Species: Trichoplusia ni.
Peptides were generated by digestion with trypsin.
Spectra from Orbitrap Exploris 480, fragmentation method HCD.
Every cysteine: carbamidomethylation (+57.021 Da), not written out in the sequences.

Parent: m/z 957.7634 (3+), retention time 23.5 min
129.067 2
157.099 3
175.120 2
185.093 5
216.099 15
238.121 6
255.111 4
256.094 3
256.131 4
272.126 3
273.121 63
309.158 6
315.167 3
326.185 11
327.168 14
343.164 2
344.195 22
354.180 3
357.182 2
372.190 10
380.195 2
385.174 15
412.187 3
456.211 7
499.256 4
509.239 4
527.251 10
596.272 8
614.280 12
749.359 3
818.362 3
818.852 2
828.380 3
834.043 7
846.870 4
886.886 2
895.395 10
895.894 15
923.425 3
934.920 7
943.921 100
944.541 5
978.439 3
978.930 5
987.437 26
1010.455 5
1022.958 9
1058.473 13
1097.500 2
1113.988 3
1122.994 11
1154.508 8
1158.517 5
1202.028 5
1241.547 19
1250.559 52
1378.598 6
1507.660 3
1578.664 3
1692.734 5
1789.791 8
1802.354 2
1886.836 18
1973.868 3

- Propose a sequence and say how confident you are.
  1. TNGVPSAEAASPPGGAEHSGSSSSSGGSASGAR (confidence 99%)

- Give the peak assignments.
  129.067  internal-GA
157.099  internal-GV
175.120  y1
185.093  internal-PS
216.099  b2
238.121  internal-PSA-H2O
255.111  b3-H2O
256.094  b3-NH3
256.131  internal-PSA
272.126  internal-AEA
273.121  b3
309.158  internal-PPGG
327.168  internal-AASP
343.164  internal-AEAA
344.195  a4
354.180  b4-H2O
372.190  b4
380.195  internal-PPGGA
385.174  internal-PSAE
412.187  internal-PGGAE
456.211  internal-PSAEA
509.239  internal-PPGGAE
527.251  internal-PSAEAA
749.359  y9
818.362  y19^2
846.870  y20^2
886.886  y21-NH3^2
895.395  y21^2
895.894  y21^2+i
923.425  y11
934.920  y22-H2O^2
943.921  y22^2
978.439  y23-H2O^2
978.930  y23-NH3^2
987.437  y23^2
1010.455  y12
1022.958  y24^2
1058.473  y25^2
1097.500  y13
1113.988  y26-H2O^2
1122.994  y26^2
1154.508  y14
1158.517  y27^2
1202.028  y28^2
1241.547  y15
1250.559  y29^2
1378.598  y16
1507.660  y17
1692.734  y20
1789.791  y21
1886.836  y22
1973.868  y23

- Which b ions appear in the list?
  b2, b3 and b4.

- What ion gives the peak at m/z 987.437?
  The m/z 987.437 peak is y23^2, meaning the last 23 residues (SPPGGAEHSGSSSSSGGSASGAR), charge 2+.

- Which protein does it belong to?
  Protein enabled (LOC113505047, A0A7E5WRE6), residues 375 to 407.

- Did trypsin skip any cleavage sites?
  The peptide contains none.